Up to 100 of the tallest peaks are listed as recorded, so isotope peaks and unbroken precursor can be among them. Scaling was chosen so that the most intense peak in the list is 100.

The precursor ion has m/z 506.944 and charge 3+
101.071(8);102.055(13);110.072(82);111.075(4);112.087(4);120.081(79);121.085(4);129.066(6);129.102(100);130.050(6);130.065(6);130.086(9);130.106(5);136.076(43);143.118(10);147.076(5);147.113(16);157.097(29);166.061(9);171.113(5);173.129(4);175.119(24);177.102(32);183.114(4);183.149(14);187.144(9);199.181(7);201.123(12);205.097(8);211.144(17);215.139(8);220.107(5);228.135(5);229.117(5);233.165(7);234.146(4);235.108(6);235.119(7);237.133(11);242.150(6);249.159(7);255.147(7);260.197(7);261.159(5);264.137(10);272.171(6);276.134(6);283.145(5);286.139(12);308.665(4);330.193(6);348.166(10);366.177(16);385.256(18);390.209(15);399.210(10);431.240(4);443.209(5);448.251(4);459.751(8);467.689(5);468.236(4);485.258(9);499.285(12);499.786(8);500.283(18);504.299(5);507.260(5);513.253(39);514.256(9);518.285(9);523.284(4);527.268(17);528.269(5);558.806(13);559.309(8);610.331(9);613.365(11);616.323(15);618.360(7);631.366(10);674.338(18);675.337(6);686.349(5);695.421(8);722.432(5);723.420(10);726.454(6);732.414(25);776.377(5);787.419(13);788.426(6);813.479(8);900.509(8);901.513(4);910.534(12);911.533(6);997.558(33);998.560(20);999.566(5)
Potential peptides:
* GVEVHPLIFHTNR: very high
Mods: none
Calculated monoisotopic mass: 1517.8103 Da
Matched intensity: 55%
Protein: GTP-binding nuclear protein Ran (Ran, Q9VZ23)
Stretches of unproven order: G1-V2, V4-H5, T11-N12
Peaks accounted for:
175.119: y1
390.209: y3
527.268: y4
264.137: y4++
674.338: y5
787.419: y6
900.509: y7
997.558: y8
499.285: y8++
157.097: b2
286.139: b3
732.414: b7
558.806: y9-H2O++
129.102: a2
183.149: internal PL-CO
201.123: internal VE-CO
211.144: internal PL
229.117: internal VE
233.165: internal IF-CO
235.119: internal HP
237.133: internal VH
261.159: internal IF
348.166: internal EVH-H2O
366.177: internal EVH
102.055: Imm-E
110.072: Imm-H
112.087: Imm-R-NH3
120.081: Imm-F
111.075: Imm-H M+1
121.085: Imm-F M+1
499.786: y8++ M+1
528.269: y4 M+1
559.309: y9-H2O++ M+1
675.337: y5 M+1
788.426: y6 M+1
901.513: y7 M+1
998.560: y8 M+1
999.566: y8 M+2

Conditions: The sample is from Drosophila melanogaster. Proteins were digested with trypsin. Fragmentation: HCD; instrument: Q Exactive.